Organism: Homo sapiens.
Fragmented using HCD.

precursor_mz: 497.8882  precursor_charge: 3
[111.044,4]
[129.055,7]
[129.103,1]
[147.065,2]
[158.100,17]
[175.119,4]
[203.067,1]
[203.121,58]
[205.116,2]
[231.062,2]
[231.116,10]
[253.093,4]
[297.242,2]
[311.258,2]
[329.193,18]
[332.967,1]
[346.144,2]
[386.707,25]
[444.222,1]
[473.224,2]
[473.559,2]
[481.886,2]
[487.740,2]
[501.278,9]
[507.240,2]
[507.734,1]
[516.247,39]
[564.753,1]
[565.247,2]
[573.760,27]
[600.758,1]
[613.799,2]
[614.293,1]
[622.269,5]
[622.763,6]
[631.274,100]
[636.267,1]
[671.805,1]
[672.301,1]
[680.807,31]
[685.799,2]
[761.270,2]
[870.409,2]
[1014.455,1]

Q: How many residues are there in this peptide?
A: The peptide is 14 residues long.

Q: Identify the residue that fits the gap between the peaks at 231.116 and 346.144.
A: A difference of 115.028 is observed; it matches aspartate (D), residue mass 115.027.

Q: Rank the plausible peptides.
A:
1. MVDDGSDDRPAGTR (prob. 99%)

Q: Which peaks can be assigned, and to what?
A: 175.12 -> y1, 203.07 -> int(SD), 203.12 -> a2, 231.06 -> int(DD), 231.12 -> b2, 329.19 -> y6^2, 346.14 -> b3, 386.71 -> y7^2, 444.22 -> y8^2, 487.74 -> y9^2, 501.28 -> y5, 507.24 -> y10-H2O^2, 507.73 -> y10-NH3^2, 516.25 -> y10^2, 564.75 -> y11-H2O^2, 565.25 -> y11-NH3^2, 573.76 -> y11^2, 622.27 -> y12-H2O^2, 622.76 -> y12-NH3^2, 631.27 -> y12^2, 671.81 -> y13-H2O^2, 672.30 -> y13-NH3^2, 680.81 -> y13^2, 870.41 -> y8-NH3, 1014.46 -> y10-NH3

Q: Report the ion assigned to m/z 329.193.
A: The ion at m/z 329.193 is y6^2, corresponding to the last 6 residues (RPAGTR), charge 2+.

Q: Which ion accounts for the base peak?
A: m/z 631.274 is identified as y12^2, representing the last 12 residues (DDGSDDRPAGTR), charge 2+.

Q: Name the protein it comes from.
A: PDZ and LIM domain protein 3 (PDLIM3, Q53GG5), residues 259 to 272.

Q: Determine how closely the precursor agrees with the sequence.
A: The error is +0.5 ppm relative to the theoretical m/z of 497.8879.